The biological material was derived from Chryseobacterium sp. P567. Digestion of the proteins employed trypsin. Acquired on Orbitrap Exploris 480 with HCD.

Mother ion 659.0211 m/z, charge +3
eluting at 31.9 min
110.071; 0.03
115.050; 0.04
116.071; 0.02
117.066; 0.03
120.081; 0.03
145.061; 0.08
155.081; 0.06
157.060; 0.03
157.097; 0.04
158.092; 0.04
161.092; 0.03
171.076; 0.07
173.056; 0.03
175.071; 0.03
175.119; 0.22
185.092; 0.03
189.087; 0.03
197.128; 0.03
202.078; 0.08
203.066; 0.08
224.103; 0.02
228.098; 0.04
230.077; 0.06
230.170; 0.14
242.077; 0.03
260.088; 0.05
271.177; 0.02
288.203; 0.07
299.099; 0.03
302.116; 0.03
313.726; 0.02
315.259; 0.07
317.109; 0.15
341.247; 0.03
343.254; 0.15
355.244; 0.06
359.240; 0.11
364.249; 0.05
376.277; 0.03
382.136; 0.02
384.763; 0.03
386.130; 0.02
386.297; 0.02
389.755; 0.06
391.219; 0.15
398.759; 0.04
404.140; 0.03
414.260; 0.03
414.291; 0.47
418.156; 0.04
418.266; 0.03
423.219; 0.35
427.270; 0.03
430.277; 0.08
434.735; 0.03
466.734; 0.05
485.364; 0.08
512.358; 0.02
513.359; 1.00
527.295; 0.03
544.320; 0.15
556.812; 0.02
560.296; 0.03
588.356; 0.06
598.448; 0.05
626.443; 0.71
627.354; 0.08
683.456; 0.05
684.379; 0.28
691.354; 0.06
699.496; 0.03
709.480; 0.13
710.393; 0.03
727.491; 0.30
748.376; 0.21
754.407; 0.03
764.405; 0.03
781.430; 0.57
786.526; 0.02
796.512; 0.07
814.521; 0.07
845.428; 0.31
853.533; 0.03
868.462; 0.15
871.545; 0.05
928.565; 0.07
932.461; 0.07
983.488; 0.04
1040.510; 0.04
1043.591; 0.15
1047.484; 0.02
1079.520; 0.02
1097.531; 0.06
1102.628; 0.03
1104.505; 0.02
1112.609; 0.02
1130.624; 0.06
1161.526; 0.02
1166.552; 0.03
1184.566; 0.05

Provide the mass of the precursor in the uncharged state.
1974.041 Da, from (m/z − 1.00728) × 3.

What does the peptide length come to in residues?
Residue count: 18.

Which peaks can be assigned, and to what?
y1 175.12, y2 288.20, y3 359.24, y4 430.28, y5 544.32, y6 691.35, y7 748.38, y8 845.43, y8 2+ 423.22, y9 932.46, y9 2+ 466.73, y10 1047.48, y11 1104.51, y12 1161.53, b1 343.25, b2 414.29, b3 513.36, b4 626.44, b5 727.49, b6 814.52, b7 871.55, b8 928.57, b9 1043.59, b10 1130.62, y1-NH3 158.09, y2-NH3 271.18, y5-NH3 527.30, y6-CH4SO 627.35, y7-CH4SO 684.38, y8-CH4SO 781.43, y8-CH4SO 2+ 391.22, y9-CH4SO 868.46, y9-CH4SO 2+ 434.74, y10-CH4SO 983.49, y11-CH4SO 1040.51, y12-CH4SO 1097.53, y13-CH4SO 1184.57, b5-H2O 709.48, b6-H2O 796.51, b7-H2O 853.53, b10-H2O 1112.61, a1 315.26, a2 386.30, a3 485.36, a4 598.45, a5 699.50, a6 786.53, a10 1102.63, int GG 115.05, int SG-CO 117.07, int SG 145.06, int PG 155.08, int SP-CO 157.10, int TS-CO 161.09, int TS-H2O 171.08, int GD 173.06, int DS-CO 175.07, int SP 185.09, int TS 189.09, int DS 203.07, int GGD 230.08, int GDS-H2O 242.08, int GDS 260.09, int PGM[Oxidation] 302.12, int SGGD 317.11, intact tag 230.17

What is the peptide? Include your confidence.
[TMT6plex]-IAVLTSGGDSPGM[Oxidation]NAALR (very high)

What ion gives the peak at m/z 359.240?
The signal at m/z 359.240 corresponds to y3, namely the last 3 residues (ALR), charge 1+.

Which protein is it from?
ATP-dependent 6-phosphofructokinase (pfkA, A0A1Z3W4I4, Chryseobacterium indologenes), residues 9 to 26; the same sequence is also encoded elsewhere (other genes: 1).